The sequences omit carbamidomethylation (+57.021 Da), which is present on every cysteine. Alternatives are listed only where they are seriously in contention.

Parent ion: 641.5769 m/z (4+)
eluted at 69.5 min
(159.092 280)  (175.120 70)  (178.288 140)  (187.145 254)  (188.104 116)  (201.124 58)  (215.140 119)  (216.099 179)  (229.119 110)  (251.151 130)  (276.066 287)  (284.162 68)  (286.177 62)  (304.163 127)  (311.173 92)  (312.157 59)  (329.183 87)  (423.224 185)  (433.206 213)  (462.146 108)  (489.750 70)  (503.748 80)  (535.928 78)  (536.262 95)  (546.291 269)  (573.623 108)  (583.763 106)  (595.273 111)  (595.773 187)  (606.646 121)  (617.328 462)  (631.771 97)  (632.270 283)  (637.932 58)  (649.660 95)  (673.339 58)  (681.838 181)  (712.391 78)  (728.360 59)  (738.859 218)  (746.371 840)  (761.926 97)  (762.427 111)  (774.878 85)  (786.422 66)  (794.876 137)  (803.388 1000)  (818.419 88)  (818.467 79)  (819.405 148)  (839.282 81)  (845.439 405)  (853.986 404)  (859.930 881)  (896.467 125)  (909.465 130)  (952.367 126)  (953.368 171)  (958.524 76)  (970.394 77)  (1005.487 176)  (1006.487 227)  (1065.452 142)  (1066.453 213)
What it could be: {"IHYMPHIQVENWGLVEALEER": "confident"}
Formula: C116H175N31O33S | Organism: Escherichia coli | Neutral mass: 2562.278 Da | Residues whose order the peaks leave open: I1-H2, Y3-N11
Explained peaks: immonium W 159.092, y1 175.120, int VE-28 201.124, int VE 229.119, b2 251.151, y2 304.163, y7^2+ 423.224, y3 433.206, b13^3+ 535.928, b13^3+ isotope 536.262, y4 546.291, b14^3+ 573.623, b15^3+ 606.646, y5 617.328, b16^3+ 649.660, b17^3+ 673.339, b11^2+ 681.838, y6-18 728.360, y6 746.371, b12^2+ 774.878, b13-17^2+ 794.876, b13^2+ 803.388, y7 845.439, b14^2+ 859.930, b15^2+ 909.465, y8 958.524

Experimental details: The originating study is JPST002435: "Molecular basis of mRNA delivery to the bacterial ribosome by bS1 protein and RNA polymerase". Taxonomy: Escherichia coli. Recorded for this sample: fraction: peptide SEC fraction 8. Digestion: trypsin. The fragmentation method was HCD, and the measurements were made on Orbitrap Fusion Lumos.